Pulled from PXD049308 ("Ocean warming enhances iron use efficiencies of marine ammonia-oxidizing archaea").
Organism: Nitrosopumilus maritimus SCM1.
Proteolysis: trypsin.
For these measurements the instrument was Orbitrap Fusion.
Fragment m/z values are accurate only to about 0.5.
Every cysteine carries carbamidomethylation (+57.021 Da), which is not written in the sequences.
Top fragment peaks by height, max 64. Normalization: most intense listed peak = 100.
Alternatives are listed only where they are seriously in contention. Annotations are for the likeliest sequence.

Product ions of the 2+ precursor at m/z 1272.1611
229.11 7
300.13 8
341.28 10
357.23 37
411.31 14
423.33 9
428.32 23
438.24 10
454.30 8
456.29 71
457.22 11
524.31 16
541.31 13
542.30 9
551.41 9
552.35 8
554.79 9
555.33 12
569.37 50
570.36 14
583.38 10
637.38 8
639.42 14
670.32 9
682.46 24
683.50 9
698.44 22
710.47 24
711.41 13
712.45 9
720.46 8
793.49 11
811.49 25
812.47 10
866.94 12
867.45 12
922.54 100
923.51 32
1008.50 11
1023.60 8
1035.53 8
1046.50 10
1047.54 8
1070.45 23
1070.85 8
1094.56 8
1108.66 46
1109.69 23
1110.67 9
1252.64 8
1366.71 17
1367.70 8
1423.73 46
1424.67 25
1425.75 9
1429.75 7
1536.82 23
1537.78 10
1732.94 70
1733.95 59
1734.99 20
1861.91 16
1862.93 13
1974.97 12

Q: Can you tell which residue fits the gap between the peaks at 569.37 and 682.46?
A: gap=113.09; residue=leucine or isoleucine (L/I); residue mass=113.08

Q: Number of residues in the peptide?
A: The peptide has 25 residues.

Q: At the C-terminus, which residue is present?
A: Lysine, written K.

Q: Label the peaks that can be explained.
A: b(2) 229.11 | b(3) 300.13 | b(4) 357.23 | y(3) 423.33 | a(5) 428.32 | b(5)-H2O 438.24 | b(5) 456.29 | b(5) M+1 457.22 | a(6) 541.31 | b(6)-H2O 551.41 | b(6) 569.37 | b(6) M+1 570.36 | y(5) 639.42 | b(7) 682.46 | b(7) M+1 683.50 | b(8)-H2O 793.49 | b(8) 811.49 | b(8) M+1 812.47 | y(17)^2+ 866.94 | y(8) 922.54 | y(8) M+1 923.51 | y(9) 1035.53 | y(21)^2+ 1094.56 | y(11) 1252.64 | y(13) 1366.71 | y(13) M+1 1367.70 | y(14) 1423.73 | y(14) M+1 1424.67 | y(15) 1536.82 | y(15) M+1 1537.78 | y(17) 1732.94 | y(17) M+1 1733.95 | y(18) 1861.91 | y(18) M+1 1862.93 | y(19) 1974.97

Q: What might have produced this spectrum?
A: DLAGVIIEPVLGGGGCIPADSEYLK
Certainty: very high, 99%
Other contenders: n/a